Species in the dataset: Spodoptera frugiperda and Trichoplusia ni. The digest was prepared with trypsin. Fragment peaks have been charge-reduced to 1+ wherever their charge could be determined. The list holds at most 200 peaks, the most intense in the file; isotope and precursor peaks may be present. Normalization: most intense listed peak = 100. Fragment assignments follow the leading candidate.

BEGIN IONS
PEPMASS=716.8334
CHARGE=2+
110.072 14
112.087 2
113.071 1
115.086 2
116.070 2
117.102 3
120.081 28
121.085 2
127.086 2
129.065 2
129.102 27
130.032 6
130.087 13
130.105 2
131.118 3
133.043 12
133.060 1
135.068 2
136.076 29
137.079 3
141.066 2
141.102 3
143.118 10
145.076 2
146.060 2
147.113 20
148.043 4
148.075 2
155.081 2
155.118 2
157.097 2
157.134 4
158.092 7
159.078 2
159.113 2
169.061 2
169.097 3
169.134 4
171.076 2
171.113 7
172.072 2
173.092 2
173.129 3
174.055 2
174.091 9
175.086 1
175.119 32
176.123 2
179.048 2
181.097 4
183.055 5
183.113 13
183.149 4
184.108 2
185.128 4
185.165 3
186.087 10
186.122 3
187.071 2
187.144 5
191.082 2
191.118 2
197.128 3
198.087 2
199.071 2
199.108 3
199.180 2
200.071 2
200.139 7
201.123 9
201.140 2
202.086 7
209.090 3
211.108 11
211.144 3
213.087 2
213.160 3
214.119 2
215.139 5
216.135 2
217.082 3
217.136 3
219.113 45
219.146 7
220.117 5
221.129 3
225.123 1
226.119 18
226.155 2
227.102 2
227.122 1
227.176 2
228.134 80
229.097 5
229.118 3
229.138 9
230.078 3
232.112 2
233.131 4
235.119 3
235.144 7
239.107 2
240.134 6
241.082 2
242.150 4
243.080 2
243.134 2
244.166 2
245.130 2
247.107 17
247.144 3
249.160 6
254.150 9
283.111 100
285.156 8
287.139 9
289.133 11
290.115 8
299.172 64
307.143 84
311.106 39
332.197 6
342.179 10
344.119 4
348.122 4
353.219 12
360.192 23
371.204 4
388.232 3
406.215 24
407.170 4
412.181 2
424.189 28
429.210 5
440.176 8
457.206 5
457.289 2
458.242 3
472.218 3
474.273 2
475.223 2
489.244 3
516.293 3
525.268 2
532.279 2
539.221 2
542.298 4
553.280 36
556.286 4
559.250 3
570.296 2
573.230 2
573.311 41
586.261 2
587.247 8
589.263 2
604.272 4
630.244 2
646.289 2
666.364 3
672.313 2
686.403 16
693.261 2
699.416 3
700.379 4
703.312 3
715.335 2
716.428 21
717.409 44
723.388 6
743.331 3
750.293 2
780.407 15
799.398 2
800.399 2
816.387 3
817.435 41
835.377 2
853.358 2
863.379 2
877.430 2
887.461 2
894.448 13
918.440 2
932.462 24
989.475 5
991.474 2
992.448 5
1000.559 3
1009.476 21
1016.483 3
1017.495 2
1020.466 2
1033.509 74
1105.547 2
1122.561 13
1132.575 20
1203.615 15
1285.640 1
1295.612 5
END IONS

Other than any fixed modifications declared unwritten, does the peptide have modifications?
Yes. Modification list: oxidation on M1 and carbamidomethylation on C11.

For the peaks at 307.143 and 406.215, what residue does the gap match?
That is a gap of 99.072, so it matches valine (V) (residue mass 99.068).

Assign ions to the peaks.
147.11 y_1 +K
307.14 y_2 +C[+57.0215]
406.22 y_3 +V
553.28 y_4 +F
666.36 y_5 +I
723.39 y_6 +G
780.41 y_7 +G
894.45 y_8 +N
1009.48 y_9 +D
1122.56 y_10 +L
311.11 b_2 +M[+15.9949]Y
424.19 b_3 +L
539.22 b_4 +D
129.10 y_1-18
130.09 y_1-17
289.13 y_2-18
290.12 y_2-17
877.43 y_8-17
991.47 y_9-18
992.45 y_9-17
247.11 b_2-64
360.19 b_3-64
589.26 b_5-64
693.26 b_6-17
816.39 b_8-64
283.11 a_2
228.13 internal GGI
342.18 internal NGGI
344.12 internal DNGG
120.08 Imm-F
133.04 Imm-C(cam)
136.08 Imm-Y
121.09 Imm-F isotope
130.11 y_1-18 isotope
137.08 Imm-Y isotope
229.14 internal GGI isotope

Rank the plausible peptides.
M[+15.9949]YLDNGGIFVC[+57.0215]K
P(correct): 99%

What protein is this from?
Transcription elongation factor SPT5 (LOC118273716, A0A2H1V6P2, Spodoptera frugiperda), residues 688 to 699; the same sequence is also encoded elsewhere (other genes: 1).

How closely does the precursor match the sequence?
With a calculated m/z of 716.8336, the error comes to -0.3 ppm.